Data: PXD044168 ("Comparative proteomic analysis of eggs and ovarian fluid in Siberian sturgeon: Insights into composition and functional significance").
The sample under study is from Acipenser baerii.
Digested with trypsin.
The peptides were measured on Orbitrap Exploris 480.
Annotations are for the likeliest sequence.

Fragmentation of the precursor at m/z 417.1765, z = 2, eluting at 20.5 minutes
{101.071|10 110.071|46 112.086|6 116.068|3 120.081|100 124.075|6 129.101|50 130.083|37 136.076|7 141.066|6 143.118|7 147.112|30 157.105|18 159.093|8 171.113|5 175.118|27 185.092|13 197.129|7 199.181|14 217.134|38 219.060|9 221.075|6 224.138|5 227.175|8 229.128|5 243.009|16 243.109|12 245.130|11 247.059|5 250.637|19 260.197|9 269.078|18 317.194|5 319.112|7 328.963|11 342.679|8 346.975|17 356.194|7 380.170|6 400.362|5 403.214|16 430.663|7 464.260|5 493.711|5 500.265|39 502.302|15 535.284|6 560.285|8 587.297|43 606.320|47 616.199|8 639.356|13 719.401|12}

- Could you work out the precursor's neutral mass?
  (m/z − 1.00728) × 2 = 832.338 Da.

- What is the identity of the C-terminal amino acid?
  The residue is arginine (R).

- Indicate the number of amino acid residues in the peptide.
  It contains 7 residues.

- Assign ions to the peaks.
  175.12  y1 +R
403.21  y3 +PM
500.27  y4 +P
250.64  y4^2
587.30  y5 +S
342.68  y6^2 +P
247.06  b2 +C(mmts)P
219.06  a2
112.09  immonium R-NH3

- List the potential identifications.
  C(mmts)PSPPMR - 0.95

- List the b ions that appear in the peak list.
  b2.

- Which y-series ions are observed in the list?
  y1, y3, y4, y5 and y6.